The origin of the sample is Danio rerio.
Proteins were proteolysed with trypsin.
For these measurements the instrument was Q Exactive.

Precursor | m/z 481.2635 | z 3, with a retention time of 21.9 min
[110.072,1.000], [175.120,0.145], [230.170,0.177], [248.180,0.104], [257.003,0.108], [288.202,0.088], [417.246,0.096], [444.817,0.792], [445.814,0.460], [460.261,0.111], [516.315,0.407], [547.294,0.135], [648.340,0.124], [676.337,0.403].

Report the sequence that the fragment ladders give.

The precursor ion at m/z 481.2635 carries charge 3+, so its neutral mass is 1440.769 Da.

The y series goes from the C-terminus, and its starting value is water plus a proton (19.018):
y1 175.120: +156.102 = R
y2 288.202: +113.082 = L/I
y3 417.246: +129.044 = E
y4 516.315: +99.069 = V
Spacing between the final y ion and MH+: 925.46 = an open gap

From the N-terminus, the b series, with one proton (1.007) as its origin:
b2 460.261: +459.254 = a gap that may be E + T, or M + V, after taking off the terminal +229.16 (this step gives no order)
b3 547.294: +87.033 = S
b4 676.337: +129.043 = E

Given the precursor mass, the b ion at 676.337 and the y ion at 516.315 break bonds that are 250.13 apart: a gap that may be H + L/I (this step gives no order)

Combined: <459.254>SE<250.13>VELR. These steps give only the mass of each gap. Read L as L or I.

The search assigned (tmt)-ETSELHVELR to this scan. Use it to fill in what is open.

(tmt)-ET accounts for the 459.254 gap (calc. 459.253).
LH accounts for the 250.13 gap (calc. 250.143).
Its calculated mass is 1440.778 Da, and the precursor gives 1440.769.

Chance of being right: 99%
Peak identities: {"110.072": "imm. H", "175.120": "y1", "230.170": "cleaved tag", "288.202": "y2", "417.246": "y3", "460.261": "b2", "516.315": "y4", "547.294": "b3", "648.340": "a4", "676.337": "b4"}